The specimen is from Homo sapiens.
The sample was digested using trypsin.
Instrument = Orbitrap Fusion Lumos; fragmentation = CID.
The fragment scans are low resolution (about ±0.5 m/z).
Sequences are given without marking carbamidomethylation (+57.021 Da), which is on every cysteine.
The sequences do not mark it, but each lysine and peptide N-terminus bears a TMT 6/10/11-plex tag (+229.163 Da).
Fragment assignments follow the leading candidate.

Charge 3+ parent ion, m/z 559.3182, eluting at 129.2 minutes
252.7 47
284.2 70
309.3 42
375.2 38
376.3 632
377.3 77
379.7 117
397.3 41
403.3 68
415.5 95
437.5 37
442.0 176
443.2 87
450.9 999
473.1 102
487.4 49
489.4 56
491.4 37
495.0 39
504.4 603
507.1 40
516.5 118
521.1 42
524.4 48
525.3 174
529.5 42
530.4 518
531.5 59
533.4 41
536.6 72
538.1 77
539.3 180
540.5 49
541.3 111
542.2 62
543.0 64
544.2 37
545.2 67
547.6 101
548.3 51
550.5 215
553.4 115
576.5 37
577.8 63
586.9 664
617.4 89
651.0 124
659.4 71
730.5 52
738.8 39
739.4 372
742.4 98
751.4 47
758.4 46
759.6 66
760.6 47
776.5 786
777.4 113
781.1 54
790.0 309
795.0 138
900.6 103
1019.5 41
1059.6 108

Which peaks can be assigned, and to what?
376.3 y1, 504.4 y2, 252.7 y2++, 617.4 y3, 309.3 y3++, 900.6 y6, 450.9 y6++, 776.5 b5, 437.5 b6++, 495.0 b7++, 1059.6 b8, 530.4 b8++, 586.9 b9++, 651.0 b10++, 442.0 y6-H2O++, 659.4 b4-H2O, 758.4 b5-H2O, 379.7 b5-H2O++, 577.8 b9-H2O++, 553.4 precursor-H2O+++, 377.3 y1 13C, 777.4 b5 13C

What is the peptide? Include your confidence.
#1 SSWSVPDALQK (confident)

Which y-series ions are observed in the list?
y1, y2, y3 and y6.